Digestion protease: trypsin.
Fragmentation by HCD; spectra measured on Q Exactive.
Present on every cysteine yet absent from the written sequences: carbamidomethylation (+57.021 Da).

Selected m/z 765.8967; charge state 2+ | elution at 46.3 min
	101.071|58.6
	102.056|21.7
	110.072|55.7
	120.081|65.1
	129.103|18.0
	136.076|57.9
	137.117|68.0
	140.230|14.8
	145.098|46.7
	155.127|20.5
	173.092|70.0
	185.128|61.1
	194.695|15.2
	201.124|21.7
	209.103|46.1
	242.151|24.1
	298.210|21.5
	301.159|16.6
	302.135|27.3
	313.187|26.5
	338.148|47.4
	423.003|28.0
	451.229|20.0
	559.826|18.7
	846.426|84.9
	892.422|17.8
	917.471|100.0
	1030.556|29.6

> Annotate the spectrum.
- 185.128: y1
- 313.187: y3
- 846.426: y7
- 917.471: y8
- 1030.556: y9
- 173.092: b2
- 302.135: b3
- 145.098: a2
- 242.151: int(QL)
- 101.071: immonium Q
- 102.056: immonium E
- 136.076: immonium Y

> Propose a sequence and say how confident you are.
TAEAQLAYELQGAR[+10.0083]
Est. probability: 99%

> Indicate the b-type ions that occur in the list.
b2 and b3.

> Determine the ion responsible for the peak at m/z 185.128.
m/z 185.128 is identified as y1, representing the last residue (R), charge 1+.

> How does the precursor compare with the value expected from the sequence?
The expected m/z is 765.8929, making the error +4.9 ppm.